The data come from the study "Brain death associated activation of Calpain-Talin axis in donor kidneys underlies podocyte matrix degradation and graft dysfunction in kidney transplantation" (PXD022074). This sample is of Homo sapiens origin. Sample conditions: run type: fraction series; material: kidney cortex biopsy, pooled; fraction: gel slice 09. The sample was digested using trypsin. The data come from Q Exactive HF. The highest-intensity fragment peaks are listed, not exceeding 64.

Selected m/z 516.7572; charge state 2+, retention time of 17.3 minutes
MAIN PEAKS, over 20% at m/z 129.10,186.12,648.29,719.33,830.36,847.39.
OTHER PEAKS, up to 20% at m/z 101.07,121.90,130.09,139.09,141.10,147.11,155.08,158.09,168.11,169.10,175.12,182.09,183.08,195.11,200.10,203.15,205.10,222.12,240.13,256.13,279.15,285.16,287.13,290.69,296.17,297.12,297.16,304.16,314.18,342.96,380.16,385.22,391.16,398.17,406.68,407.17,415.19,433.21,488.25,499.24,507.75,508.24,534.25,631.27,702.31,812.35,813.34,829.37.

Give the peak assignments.
y1 = 175.12 | y2 = 304.16 | y3 = 433.21 | y4 = 534.25 | y5 = 648.29 | y6 = 719.33 | y7 = 847.39 | y8(2+) = 488.25 | b2 = 186.12 | b3 = 314.18 | b4 = 385.22 | y1-17 = 158.09 | y2-17 = 287.13 | y3-18 = 415.19 | y5-17 = 631.27 | y6-17 = 702.31 | y7-17 = 830.36 | b2-18 = 168.11 | b2-17 = 169.10 | b3-18 = 296.17 | b3-17 = 297.16 | p-18(2+) = 507.75 | p-17(2+) = 508.24 | int QA = 200.10 | immonium Q = 101.07

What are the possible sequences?
1) GKQANTEER (prob. 0.99)

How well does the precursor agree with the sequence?
Calculated m/z: 516.7571; error: +0.3 ppm.

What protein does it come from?
Gelsolin (GSN, P06396), residues 347 to 355.

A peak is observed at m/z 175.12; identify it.
At m/z 175.12: y1, corresponding to the last residue (R), charge 1+.